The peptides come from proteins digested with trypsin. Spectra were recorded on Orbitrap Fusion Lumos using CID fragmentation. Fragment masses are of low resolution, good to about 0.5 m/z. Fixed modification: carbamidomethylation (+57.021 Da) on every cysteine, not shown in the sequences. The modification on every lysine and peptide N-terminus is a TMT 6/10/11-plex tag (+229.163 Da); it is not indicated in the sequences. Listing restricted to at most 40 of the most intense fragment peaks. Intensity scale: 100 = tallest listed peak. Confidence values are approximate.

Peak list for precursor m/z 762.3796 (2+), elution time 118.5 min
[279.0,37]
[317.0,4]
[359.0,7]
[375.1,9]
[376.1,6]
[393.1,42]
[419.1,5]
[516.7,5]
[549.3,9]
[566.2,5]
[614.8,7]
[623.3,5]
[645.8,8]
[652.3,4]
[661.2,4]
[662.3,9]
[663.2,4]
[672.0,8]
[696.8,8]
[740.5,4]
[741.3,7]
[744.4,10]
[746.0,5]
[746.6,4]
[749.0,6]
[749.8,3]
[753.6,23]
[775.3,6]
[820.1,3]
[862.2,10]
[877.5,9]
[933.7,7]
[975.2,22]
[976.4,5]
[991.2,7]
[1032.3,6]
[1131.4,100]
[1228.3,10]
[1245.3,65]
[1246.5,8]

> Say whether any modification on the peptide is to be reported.
Modifications to report: none.

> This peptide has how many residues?
Its length is 11 residues.

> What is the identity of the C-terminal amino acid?
Y, that is, tyrosine.

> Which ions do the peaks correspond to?
ion	m/z
b8	1131.4
b9	1245.3
y3	393.1
y2	279.0
precursor-H2O^2	753.6
b6	975.2
b5	862.2
y6	662.3
y3-H2O	375.1
y5	549.3
b4	775.3
b7	1032.3
y6 M+1	663.2
b3	661.2

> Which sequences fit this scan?
NWMNSLGVNPY
Assignment confidence: 0.99
Lower-ranked matches: none in contention

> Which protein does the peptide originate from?
Plastin-1 (Pls1, Q3V0K9), residues 404 to 414.